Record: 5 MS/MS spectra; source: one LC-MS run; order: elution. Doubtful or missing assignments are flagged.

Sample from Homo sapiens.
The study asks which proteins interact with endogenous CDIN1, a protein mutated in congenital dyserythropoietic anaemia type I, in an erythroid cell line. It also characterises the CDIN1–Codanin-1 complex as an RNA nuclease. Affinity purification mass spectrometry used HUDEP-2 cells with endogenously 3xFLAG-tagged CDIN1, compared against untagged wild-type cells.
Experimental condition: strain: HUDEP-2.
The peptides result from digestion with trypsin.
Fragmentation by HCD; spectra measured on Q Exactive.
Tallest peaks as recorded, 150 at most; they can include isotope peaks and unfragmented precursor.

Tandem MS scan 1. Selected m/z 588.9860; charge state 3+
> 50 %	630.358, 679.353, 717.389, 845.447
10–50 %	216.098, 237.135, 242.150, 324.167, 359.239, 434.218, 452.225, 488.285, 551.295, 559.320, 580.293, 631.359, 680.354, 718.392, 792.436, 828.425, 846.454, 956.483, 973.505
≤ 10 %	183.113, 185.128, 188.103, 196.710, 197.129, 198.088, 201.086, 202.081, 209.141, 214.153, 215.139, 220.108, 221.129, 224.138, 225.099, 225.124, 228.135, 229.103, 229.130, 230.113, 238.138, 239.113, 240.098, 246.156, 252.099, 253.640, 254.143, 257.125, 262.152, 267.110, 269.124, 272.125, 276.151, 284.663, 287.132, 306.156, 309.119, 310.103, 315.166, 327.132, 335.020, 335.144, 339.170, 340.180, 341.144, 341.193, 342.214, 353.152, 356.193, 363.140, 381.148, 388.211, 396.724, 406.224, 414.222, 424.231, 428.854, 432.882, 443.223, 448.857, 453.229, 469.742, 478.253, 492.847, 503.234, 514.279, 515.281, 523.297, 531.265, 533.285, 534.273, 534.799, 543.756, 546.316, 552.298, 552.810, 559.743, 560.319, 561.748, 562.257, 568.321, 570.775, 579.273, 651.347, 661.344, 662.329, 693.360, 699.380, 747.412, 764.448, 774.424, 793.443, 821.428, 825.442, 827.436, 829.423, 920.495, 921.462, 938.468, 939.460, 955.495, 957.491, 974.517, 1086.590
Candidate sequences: unknown

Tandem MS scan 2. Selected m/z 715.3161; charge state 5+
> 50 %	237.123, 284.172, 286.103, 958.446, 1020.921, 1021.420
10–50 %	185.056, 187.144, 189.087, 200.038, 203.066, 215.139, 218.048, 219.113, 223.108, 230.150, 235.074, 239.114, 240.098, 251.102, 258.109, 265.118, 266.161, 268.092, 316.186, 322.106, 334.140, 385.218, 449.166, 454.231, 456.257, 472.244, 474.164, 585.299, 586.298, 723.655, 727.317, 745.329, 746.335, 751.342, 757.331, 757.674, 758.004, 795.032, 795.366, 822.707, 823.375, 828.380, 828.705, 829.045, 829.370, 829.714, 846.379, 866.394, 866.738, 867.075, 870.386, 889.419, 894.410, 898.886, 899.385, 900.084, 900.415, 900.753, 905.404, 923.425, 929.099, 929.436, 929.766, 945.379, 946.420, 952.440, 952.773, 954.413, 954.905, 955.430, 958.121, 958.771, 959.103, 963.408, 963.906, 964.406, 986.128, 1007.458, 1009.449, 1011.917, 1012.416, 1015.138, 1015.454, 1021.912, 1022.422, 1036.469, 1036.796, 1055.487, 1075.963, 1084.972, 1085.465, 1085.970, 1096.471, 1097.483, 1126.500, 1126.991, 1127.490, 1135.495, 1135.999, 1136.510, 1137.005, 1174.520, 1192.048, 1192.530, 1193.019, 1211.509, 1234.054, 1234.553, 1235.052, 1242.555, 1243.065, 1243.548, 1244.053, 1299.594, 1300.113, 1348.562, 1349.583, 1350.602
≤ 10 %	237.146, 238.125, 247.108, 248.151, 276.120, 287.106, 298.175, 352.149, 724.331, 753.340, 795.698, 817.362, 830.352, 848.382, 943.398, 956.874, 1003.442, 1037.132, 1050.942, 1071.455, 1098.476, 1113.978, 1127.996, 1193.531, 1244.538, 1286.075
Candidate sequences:
- DSTYSM[Oxidation]SSTLTLTKDEYERHN[Deamidated]SYTC[Carbamidomethyl]EATHK	highly likely, 95%
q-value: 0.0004
What each peak is: 284.172 y2 +HK; 385.218 y3 +T; 456.257 y4 +A; 585.299 y5 +E; 745.329 y6 +C[Carbamidomethyl]; 846.379 y7 +T; 1009.449 y8 +Y; 1096.471 y9 +S; 1211.509 y10 +N[Deamidated]; 1348.562 y11 +H; 817.362 y13^2+ +ER; 898.886 y14^2+ +Y; 963.408 y15^2+ +E; 1020.921 y16^2+ +D; 1084.972 y17^2+ +K; 723.655 y17^3+; 1135.495 y18^2+ +T; 757.331 y18^3+; 1192.048 y19^2+ +L; 795.032 y19^3+; 1242.555 y20^2+ +T; 828.705 y20^3+; 866.394 y21^3+ +L; 900.084 y22^3+ +T; 929.099 y23^3+ +S; 958.121 y24^3+ +S; 203.066 b2 +DS; 943.398 b24^3+; 266.161 y2-H2O; 727.317 y6-H2O; 828.380 y7-H2O; 954.413 y15-H2O^2+; 1011.917 y16-H2O^2+; 1012.416 y16-NH3^2+; 1075.963 y17-H2O^2+; 1126.500 y18-H2O^2+; 1126.991 y18-NH3^2+; 1234.054 y20-NH3^2+; 185.056 b2-H2O; 286.103 b3-H2O; 449.166 b4-H2O; 276.120 a3; 187.144 int(TL-CO); 189.087 int(ST); 215.139 int(TL); 223.108 int(YS-CO); 230.150 int(TK); 235.074 int(SM[Oxidation]); 237.123 int(TY-CO); 239.114 int(TH); 247.108 int(TY-H2O); 251.102 int(YS); 265.118 int(TY); 298.175 int(TLT-H2O); 316.186 int(TLT); 322.106 int(SM[Oxidation]S); 334.140 int(STY-H2O); 352.149 int(STY); 238.125 int(TY-CO) isotope; 287.106 b3-H2O isotope; 586.298 y5 isotope; 746.335 y6 isotope; 795.366 y19^3+ isotope; 795.698 y19^3+ 2nd isotope; 829.045 y20^3+ isotope; 899.385 y14^2+ isotope; 900.415 y22^3+ isotope; 900.753 y22^3+ 2nd isotope; 929.436 y23^3+ isotope; 929.766 y23^3+ 2nd isotope; 963.906 y15^2+ isotope; 964.406 y15^2+ 2nd isotope; 1021.420 y16^2+ isotope; 1085.465 y17^2+ isotope; 1085.970 y17^2+ 2nd isotope; 1097.483 y9 isotope; 1127.490 y18-NH3^2+ isotope; 1127.996 y18-NH3^2+ 2nd isotope; 1135.999 y18^2+ isotope; 1136.510 y18^2+ 2nd isotope; 1137.005 y18^2+ 3rd isotope; 1234.553 y20-NH3^2+ isotope; 1235.052 y20-NH3^2+ 2nd isotope; 1243.065 y20^2+ isotope

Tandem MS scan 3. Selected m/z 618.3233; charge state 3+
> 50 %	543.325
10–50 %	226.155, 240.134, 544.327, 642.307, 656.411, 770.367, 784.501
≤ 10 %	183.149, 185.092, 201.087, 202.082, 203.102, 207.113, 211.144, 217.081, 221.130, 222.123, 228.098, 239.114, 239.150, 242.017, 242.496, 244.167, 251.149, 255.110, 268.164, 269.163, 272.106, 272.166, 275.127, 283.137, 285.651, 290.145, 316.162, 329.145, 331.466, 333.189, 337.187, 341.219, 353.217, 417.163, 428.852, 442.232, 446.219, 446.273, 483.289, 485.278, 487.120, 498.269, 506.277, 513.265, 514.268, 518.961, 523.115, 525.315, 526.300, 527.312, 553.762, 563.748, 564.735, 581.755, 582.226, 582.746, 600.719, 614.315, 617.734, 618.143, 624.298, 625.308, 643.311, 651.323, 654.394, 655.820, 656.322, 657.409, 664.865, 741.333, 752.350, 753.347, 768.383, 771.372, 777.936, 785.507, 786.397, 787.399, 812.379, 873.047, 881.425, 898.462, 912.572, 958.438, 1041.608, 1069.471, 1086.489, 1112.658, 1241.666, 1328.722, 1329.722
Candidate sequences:
- C[Pyro-carbamidomethyl]GVPKSEAEQKLPLGTR	more likely than not, 70%
What each peak is: 333.189 y3 +GTR; 446.273 y4 +L; 543.325 y5 +P; 272.166 y5^2+; 656.411 y6 +L; 784.501 y7 +K; 912.572 y8 +Q; 1041.608 y9 +E; 1112.658 y10 +A; 1241.666 y11 +E; 1328.722 y12 +S; 664.865 y12^2+; 741.333 b7; 1069.471 b10 +AEQ; 655.820 b12^2+ +KL; 316.162 y3-NH3; 525.315 y5-H2O; 526.300 y5-NH3; 272.106 a3; 183.149 int(LP-CO); 201.087 int(EA); 211.144 int(LP); 217.081 int(SE); 226.155 int(PK); 268.164 int(PLG); 329.145 int(AEQ); 417.163 int(SEAE); 442.232 int(PKSE); 513.265 int(PKSEA); 642.307 int(PKSEAE); 514.268 int(PKSEA) isotope; 544.327 y5 isotope; 643.311 int(PKSEAE) isotope; 656.322 b12^2+ isotope; 657.409 y6 isotope; 785.507 y7 isotope; 1329.722 y12 isotope

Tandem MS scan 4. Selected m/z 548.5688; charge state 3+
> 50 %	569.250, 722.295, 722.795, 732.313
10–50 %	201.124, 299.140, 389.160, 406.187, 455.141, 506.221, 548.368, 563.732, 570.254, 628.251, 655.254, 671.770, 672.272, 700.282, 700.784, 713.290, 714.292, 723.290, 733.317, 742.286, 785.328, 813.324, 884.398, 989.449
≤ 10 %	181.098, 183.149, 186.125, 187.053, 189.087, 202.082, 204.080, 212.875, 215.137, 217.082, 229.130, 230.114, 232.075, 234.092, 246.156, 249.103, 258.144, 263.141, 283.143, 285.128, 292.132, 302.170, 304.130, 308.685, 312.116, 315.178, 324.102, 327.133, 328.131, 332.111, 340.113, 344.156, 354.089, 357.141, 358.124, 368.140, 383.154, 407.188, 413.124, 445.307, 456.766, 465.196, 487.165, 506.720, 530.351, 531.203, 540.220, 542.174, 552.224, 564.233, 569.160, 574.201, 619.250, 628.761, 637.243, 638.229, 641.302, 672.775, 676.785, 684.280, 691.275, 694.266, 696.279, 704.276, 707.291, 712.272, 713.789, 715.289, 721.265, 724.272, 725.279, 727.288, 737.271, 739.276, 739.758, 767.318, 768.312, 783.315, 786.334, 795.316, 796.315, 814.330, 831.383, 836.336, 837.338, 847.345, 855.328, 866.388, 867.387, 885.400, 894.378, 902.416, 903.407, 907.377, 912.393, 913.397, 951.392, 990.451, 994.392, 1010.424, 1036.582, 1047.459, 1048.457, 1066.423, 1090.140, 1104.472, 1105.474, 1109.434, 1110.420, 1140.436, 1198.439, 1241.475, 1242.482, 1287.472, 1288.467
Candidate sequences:
- SLTSEDSAVYYC[Carbamidomethyl]AR with a sodium ion in place of a proton (+21.982 Da); the site is not settled	highly likely, 90%
What each peak is: 246.156 y2 +AR; 406.187 y3 +C[Carbamidomethyl]; 569.250 y4 +Y; 285.128 y4^2+; 732.313 y5 +Y; 831.383 y6 +V; 902.416 y7 +A; 989.449 y8 +S; 1104.472 y9 +D; 628.251 y10^2+ +E[Cation:Na]; 671.770 y11^2+ +S; 722.295 y12^2+ +T; 201.124 b2 +SL; 302.170 b3 +T; 655.254 b6 +SE[Cation:Na]D; 742.286 b7 +S; 813.324 b8 +A; 912.393 b9 +V; 229.130 y2-NH3; 389.160 y3-NH3; 552.224 y4-NH3; 619.250 y10-H2O^2+; 713.290 y12-H2O^2+; 637.243 b6-H2O; 724.272 b7-H2O; 795.316 b8-H2O; 894.378 b9-H2O; 714.292 a7; 785.328 a8; 884.398 a9; 189.087 int(TS); 204.080 int(C[Carbamidomethyl]A-CO); 215.137 int(LT); 232.075 int(C[Carbamidomethyl]A); 258.144 int(SAV); 263.141 int(VY); 299.140 int(YY-CO); 324.102 int(YC[Carbamidomethyl]); 327.133 int(YY); 340.113 int(TSE[Cation:Na]); 354.089 int(SE[Cation:Na]D); 455.141 int(TSE[Cation:Na]D); 487.165 int(YYC[Carbamidomethyl]); 407.188 y3 isotope; 570.254 y4 isotope; 672.272 y11^2+ isotope; 672.775 y11^2+ 2nd isotope; 713.789 y12-H2O^2+ isotope; 715.289 a7 isotope; 722.795 y12^2+ isotope; 723.290 y12^2+ 2nd isotope; 725.279 b7-H2O isotope; 733.317 y5 isotope; 786.334 a8 isotope; 796.315 b8-H2O isotope; 814.330 b8 isotope; 885.400 a9 isotope; 913.397 b9 isotope; 990.451 y8 isotope; 1105.474 y9 isotope

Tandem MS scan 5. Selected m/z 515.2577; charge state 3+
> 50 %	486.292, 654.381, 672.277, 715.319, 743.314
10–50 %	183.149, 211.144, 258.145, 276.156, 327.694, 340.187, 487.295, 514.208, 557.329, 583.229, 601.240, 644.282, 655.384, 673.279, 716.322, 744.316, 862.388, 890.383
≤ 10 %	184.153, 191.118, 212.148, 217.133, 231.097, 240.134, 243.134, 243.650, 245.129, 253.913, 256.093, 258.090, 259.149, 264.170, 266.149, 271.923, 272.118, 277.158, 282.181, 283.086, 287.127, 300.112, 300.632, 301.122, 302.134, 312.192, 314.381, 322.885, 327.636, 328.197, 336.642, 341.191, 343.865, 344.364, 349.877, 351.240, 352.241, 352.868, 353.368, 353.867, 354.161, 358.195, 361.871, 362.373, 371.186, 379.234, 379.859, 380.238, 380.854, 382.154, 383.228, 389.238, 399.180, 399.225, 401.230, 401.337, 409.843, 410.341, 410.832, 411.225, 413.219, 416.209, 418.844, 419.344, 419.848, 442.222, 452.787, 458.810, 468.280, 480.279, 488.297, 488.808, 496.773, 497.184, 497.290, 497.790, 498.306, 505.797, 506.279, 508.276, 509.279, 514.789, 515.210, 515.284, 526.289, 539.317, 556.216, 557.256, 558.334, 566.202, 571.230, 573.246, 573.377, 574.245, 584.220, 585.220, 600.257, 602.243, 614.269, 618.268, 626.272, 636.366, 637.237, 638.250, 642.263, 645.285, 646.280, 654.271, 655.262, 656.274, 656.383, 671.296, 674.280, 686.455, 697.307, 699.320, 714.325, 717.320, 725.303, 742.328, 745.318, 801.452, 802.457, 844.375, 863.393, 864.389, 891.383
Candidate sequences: no peptide assigned